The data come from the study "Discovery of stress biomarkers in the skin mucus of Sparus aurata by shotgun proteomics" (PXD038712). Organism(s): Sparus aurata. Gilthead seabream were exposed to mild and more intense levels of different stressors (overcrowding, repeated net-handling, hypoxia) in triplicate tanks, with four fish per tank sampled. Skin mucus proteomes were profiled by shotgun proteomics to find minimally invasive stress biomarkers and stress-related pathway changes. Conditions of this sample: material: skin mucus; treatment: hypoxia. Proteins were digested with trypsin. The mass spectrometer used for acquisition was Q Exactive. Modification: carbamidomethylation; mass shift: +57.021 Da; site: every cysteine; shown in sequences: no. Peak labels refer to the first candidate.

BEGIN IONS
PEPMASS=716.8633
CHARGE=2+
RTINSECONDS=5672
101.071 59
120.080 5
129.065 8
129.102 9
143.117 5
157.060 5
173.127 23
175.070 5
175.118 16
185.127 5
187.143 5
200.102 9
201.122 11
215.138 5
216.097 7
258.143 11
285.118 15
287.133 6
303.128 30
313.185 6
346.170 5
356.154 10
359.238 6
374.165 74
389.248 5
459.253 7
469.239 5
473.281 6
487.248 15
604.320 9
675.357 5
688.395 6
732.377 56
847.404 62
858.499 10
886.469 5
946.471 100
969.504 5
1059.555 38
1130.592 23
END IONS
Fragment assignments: {"175.118": "y1 +R", "359.238": "y3 +AL", "473.281": "y4 +N", "604.320": "y5 +M", "675.357": "y6 +A", "732.377": "y7 +G", "847.404": "y8 +D", "946.471": "y9 +V", "1059.555": "y10 +I", "1130.592": "y11 +A", "175.070": "b2 +SS", "303.128": "b3 +Q", "374.165": "b4 +A", "487.248": "b5 +I", "157.060": "b2-H2O", "285.118": "b3-H2O", "356.154": "b4-H2O", "469.239": "b5-H2O", "346.170": "a4", "459.253": "a5", "129.065": "internal GA", "185.127": "internal AI", "200.102": "internal QA", "216.097": "internal SQ", "287.133": "internal SQA", "313.185": "internal QAI", "101.071": "Imm-Q"}
Assignment: SSQAIVDGAMNALR
Match probability: 0.99
PTMs: none
Molecular formula: C58H101N19O21S
Theoretical neutral mass: 1431.7140 Da